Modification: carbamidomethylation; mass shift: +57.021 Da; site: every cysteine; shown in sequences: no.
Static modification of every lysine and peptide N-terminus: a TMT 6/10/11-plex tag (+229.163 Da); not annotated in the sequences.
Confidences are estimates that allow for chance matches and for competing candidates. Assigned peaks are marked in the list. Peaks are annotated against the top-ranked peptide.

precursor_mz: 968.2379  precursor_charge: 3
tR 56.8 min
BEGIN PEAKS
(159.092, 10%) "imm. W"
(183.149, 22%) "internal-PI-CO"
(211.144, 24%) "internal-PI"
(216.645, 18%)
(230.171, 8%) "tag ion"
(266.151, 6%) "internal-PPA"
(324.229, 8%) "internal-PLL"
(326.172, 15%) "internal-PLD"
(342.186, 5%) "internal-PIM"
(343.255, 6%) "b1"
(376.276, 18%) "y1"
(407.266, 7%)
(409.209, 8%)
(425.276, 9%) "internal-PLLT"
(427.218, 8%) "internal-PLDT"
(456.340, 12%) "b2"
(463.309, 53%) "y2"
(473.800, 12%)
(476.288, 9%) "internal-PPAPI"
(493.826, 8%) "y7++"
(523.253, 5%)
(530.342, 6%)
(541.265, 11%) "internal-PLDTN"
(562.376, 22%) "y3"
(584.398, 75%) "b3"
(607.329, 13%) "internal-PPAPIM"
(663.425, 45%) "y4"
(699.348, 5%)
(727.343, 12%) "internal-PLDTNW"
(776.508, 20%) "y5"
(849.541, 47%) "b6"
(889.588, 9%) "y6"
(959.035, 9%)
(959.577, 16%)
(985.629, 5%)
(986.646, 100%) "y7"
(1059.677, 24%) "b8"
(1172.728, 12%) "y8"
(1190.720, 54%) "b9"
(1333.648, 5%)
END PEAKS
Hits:
1) LLQPPAPIMPLDTNWPLLTVSK, firm, 99%
Mods: only the fixed ones | Chemical formula: C131[13C]8H226N28[15N]2O34S | Explained intensity: 87% | Source protein: Coatomer subunit alpha (Copa, G3V6T1) | Organism: Rattus norvegicus

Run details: The sample derives from Rattus norvegicus. Recorded for this sample: material: adenohypophysis; multiplexed conditions: negative control and GnRH (gonadorelin) treated. Cleavage enzyme: trypsin. Fragmentation: HCD; instrument: Q Exactive HF.